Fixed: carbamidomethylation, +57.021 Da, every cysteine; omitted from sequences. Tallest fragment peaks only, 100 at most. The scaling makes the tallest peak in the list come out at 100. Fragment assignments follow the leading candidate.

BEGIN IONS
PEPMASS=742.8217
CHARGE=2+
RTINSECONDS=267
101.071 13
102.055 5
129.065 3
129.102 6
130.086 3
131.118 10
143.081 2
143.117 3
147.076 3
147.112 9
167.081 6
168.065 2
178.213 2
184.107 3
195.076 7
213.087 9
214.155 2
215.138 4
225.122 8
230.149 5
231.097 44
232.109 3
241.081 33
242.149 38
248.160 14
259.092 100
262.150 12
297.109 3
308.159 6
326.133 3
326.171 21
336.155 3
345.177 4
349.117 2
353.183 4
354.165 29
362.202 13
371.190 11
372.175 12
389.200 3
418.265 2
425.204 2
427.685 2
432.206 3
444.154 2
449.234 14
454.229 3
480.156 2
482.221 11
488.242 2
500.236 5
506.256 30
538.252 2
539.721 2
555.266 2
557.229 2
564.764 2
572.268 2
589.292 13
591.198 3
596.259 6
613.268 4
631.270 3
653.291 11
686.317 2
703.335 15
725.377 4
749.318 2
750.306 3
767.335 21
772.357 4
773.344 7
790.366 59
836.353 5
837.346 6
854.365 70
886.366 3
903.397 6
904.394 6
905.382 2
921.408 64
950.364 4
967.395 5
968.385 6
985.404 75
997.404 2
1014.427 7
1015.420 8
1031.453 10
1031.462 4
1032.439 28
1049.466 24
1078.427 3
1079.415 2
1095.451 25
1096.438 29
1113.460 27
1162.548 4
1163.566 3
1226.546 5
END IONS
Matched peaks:
m/z 147.112: y1
m/z 248.160: y2
m/z 362.202: y3
m/z 449.234: y4
m/z 506.256: y5
m/z 653.291: y6
m/z 767.335: y7
m/z 854.365: y8
m/z 427.685: y8++
m/z 985.404: y9
m/z 1113.460: y10
m/z 1226.546: y11
m/z 259.092: b2
m/z 372.175: b3
m/z 500.236: b4
m/z 631.270: b5
m/z 129.102: y1-H2O
m/z 130.086: y1-NH3
m/z 230.149: y2-H2O
m/z 345.177: y3-NH3
m/z 432.206: y4-NH3
m/z 488.242: y5-H2O
m/z 589.292: y6-CH4SO
m/z 703.335: y7-CH4SO
m/z 749.318: y7-H2O
m/z 750.306: y7-NH3
m/z 790.366: y8-CH4SO
m/z 836.353: y8-H2O
m/z 837.346: y8-NH3
m/z 921.408: y9-CH4SO
m/z 967.395: y9-H2O
m/z 968.385: y9-NH3
m/z 1049.466: y10-CH4SO
m/z 1095.451: y10-H2O
m/z 1096.438: y10-NH3
m/z 1162.548: y11-CH4SO
m/z 241.081: b2-H2O
m/z 354.165: b3-H2O
m/z 482.221: b4-H2O
m/z 613.268: b5-H2O
m/z 102.055: a1
m/z 231.097: a2
m/z 214.155: internal-IQ-CO
m/z 242.149: internal-IQ
m/z 349.117: internal-SNM(+15.99)
m/z 353.183: internal-EIQ-H2O
m/z 371.190: internal-EIQ
m/z 480.156: internal-MSNM(+15.99)
m/z 101.071: immonium Q
Candidate: EEIQMSNM(+15.99)GSNTK
Confidence: 99%
Modified residues: oxidation on M8 | Error: +0.4 ppm | Share of listed intensity explained: 78% | Cleavages seen: 11 of 12 | Observed mass: 1483.629 Da | Order not shown by the fragments: none

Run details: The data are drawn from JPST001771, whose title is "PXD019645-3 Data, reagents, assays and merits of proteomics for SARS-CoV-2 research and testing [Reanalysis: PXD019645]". Sample details: material: cells. Peptides were produced with trypsin as the protease. Mass spectrometer: Orbitrap Fusion Lumos.